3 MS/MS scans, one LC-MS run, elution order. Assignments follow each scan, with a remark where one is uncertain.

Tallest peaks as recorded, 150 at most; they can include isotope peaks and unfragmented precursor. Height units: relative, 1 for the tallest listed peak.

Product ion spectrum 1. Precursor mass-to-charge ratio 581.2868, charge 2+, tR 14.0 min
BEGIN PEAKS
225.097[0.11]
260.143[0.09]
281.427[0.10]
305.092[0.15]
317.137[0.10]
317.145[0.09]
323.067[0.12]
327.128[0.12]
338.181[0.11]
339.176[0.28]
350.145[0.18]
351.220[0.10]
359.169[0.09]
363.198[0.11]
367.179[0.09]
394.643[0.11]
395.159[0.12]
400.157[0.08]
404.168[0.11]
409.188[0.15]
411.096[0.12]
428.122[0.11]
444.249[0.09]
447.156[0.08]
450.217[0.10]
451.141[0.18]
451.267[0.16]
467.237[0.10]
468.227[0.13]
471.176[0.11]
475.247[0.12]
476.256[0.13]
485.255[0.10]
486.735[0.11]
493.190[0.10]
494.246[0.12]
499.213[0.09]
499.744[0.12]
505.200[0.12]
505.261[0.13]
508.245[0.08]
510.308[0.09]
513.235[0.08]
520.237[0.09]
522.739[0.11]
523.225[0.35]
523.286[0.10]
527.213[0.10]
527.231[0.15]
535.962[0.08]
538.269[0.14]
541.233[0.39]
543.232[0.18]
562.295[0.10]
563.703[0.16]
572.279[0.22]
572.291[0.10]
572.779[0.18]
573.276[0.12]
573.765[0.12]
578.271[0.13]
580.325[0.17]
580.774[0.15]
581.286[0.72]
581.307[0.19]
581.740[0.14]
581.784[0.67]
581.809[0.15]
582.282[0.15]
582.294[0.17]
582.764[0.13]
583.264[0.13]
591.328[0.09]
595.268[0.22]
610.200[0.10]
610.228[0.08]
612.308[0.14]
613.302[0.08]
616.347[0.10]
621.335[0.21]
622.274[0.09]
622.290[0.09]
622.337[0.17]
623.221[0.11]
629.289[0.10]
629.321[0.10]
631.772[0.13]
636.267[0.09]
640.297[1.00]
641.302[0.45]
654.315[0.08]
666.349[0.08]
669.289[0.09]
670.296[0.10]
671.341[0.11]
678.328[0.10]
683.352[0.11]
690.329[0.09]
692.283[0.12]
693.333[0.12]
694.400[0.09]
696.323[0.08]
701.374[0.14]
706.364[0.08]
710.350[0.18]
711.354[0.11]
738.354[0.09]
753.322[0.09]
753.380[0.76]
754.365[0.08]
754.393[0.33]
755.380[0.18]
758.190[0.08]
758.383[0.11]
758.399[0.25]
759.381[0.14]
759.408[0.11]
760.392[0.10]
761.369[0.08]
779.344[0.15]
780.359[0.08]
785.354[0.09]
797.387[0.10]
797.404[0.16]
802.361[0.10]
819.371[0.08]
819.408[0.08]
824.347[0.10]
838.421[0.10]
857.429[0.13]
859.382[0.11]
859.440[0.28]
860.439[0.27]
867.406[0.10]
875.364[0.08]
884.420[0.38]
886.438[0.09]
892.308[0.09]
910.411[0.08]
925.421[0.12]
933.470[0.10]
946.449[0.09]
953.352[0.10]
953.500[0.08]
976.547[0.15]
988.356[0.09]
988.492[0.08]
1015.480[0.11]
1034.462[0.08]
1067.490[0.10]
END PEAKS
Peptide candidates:
  SSQTHVLMMK: 0.99
Bond coverage: 7 of 9
Observed mass: 1160.559 Da
Fragment matches: [(640.297, "b6"), (753.380, "b7"), (581.286, "p++"), (581.784, "p++ isotope"), (641.302, "b6 isotope"), (541.233, "b5"), (884.420, "b8"), (523.225, "b5-H2O"), (859.440, "y7"), (860.439, "y7 isotope"), (758.399, "y6"), (621.335, "y5"), (622.337, "y5 isotope"), (409.188, "y3"), (582.282, "p++ 2nd isotope"), (494.246, "y8++"), (759.408, "y6 isotope"), (338.181, "internal THV"), (404.168, "b4"), (572.291, "p-H2O++"), (867.406, "b8-NH3"), (485.255, "y8-H2O++"), (622.290, "b6-H2O"), (513.235, "a5")]

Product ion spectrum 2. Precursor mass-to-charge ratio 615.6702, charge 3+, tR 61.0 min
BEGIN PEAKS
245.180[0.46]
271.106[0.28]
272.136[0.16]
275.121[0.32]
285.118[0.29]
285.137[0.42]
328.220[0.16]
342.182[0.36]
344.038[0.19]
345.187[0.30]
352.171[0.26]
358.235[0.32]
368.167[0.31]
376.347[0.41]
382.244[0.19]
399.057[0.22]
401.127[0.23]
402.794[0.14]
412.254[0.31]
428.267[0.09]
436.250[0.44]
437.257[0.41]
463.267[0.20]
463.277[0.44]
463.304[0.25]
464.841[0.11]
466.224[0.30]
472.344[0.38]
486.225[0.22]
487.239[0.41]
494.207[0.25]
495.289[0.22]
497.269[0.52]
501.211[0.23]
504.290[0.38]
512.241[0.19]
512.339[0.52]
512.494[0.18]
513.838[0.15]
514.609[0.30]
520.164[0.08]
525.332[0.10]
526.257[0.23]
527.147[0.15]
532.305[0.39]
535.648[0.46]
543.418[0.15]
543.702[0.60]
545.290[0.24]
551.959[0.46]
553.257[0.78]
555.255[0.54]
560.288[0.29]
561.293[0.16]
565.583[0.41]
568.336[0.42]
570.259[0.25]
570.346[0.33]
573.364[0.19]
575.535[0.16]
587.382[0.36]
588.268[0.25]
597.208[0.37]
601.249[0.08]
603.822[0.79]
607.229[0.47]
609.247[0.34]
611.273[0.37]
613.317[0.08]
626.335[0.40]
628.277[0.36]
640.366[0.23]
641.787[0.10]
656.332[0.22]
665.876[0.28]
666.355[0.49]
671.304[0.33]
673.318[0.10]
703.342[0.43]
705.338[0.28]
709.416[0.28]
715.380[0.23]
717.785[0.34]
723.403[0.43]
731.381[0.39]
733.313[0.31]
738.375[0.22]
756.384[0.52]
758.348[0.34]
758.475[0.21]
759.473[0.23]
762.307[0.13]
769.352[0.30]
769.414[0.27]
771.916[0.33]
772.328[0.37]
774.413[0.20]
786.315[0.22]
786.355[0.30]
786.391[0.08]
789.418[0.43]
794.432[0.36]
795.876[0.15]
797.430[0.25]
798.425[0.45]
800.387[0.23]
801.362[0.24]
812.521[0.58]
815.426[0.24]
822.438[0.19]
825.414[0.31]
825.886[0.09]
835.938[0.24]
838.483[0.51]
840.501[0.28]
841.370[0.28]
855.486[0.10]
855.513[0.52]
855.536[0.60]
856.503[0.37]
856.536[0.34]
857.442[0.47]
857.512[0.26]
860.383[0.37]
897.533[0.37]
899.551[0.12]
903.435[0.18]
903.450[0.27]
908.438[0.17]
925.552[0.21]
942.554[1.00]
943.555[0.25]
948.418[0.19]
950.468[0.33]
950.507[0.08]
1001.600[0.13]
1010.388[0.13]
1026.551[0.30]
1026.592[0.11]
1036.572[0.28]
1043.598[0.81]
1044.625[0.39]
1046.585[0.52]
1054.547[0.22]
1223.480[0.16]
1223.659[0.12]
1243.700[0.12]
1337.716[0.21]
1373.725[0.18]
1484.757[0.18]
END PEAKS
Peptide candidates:
  LTGSLSGWTSPK[+43.0058]DVILK: 0.40
Observed mass: 1843.989 Da
Fragment matches: [(942.554, "y8"), (1043.598, "y9"), (855.536, "y7"), (838.483, "y7-NH3"), (857.442, "y16-H2O++"), (463.277, "y8-NH3++"), (472.344, "y4"), (587.382, "y5"), (856.536, "y7 isotope"), (570.346, "y5-NH3"), (903.450, "b9"), (943.555, "y8 isotope"), (758.475, "y6"), (1373.725, "y12"), (1026.592, "y9-NH3"), (428.267, "y7++")]

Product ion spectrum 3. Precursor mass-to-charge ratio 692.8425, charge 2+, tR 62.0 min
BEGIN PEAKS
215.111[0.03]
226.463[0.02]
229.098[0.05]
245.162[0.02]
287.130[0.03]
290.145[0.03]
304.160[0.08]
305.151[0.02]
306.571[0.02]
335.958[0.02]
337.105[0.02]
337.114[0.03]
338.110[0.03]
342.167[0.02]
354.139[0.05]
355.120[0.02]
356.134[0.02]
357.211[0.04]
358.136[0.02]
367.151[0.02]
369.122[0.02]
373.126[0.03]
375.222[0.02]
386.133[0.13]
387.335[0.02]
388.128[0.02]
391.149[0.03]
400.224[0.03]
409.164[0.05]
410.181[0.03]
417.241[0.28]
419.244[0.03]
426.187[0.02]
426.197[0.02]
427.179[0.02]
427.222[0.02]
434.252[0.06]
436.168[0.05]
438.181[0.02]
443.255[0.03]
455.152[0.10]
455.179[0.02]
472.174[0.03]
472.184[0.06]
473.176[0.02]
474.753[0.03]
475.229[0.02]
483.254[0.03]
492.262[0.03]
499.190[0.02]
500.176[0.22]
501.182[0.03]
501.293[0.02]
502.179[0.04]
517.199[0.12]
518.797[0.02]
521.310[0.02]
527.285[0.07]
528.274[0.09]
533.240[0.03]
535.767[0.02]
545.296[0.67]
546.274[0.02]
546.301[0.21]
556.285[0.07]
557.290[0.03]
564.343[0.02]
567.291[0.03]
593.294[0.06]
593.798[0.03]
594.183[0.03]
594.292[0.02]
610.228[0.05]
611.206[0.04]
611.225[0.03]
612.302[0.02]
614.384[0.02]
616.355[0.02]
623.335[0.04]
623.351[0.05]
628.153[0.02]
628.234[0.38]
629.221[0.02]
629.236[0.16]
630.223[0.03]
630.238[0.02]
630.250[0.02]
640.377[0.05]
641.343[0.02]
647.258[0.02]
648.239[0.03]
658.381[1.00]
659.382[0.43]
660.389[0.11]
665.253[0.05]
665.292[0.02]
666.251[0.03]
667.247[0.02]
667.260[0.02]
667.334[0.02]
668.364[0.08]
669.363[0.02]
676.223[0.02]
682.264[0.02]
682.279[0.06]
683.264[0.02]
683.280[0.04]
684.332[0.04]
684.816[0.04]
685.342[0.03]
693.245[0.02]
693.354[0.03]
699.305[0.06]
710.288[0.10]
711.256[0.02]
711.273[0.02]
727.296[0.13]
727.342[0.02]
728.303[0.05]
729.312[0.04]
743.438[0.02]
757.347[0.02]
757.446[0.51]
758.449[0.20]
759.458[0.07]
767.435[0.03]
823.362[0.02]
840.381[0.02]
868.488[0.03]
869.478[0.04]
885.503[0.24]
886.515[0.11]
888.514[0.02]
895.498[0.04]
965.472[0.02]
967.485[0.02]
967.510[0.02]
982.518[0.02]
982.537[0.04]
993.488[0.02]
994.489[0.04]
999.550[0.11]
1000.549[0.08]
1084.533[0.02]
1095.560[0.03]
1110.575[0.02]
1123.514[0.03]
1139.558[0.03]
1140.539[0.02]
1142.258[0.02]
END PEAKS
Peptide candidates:
  C[+39.9949]IENQVLQLER: 0.75
Observed mass: 1383.670 Da
Fragment matches: [(658.381, "y5"), (545.296, "y4"), (757.446, "y6"), (659.382, "y5 isotope"), (628.234, "b5"), (417.241, "y3"), (885.503, "y7"), (500.176, "b4"), (546.301, "y4 isotope"), (758.449, "y6 isotope"), (629.236, "b5 isotope"), (727.296, "b6"), (386.133, "b3"), (660.389, "y5 2nd isotope"), (999.550, "y8"), (528.274, "y4-NH3"), (1000.549, "y8 isotope"), (304.160, "y2"), (556.285, "y9-NH3++"), (527.285, "y4-H2O"), (759.458, "y6 2nd isotope"), (699.305, "a6"), (434.252, "y7-H2O++"), (640.377, "y5-H2O"), (610.228, "b5-H2O"), (728.303, "b6 isotope"), (229.098, "a2"), (611.206, "b5-NH3"), (729.312, "b6 2nd isotope"), (684.332, "p-NH3++"), (868.488, "y7-NH3"), (443.255, "y7++"), (501.182, "b4 isotope"), (287.130, "y2-NH3"), (641.343, "y5-NH3"), (840.381, "b7"), (358.136, "a3"), (1110.575, "y9-H2O"), (630.238, "b5 2nd isotope"), (982.518, "y8-NH3"), (823.362, "b7-NH3")]

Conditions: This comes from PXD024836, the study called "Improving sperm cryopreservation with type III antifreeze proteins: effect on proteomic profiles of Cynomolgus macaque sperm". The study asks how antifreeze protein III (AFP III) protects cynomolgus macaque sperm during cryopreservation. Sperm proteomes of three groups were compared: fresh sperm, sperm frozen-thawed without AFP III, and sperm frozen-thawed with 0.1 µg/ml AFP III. Sample conditions: organism: Macaca fascicularis; material: sperm. Protease used: trypsin. Data acquired on timsTOF Pro.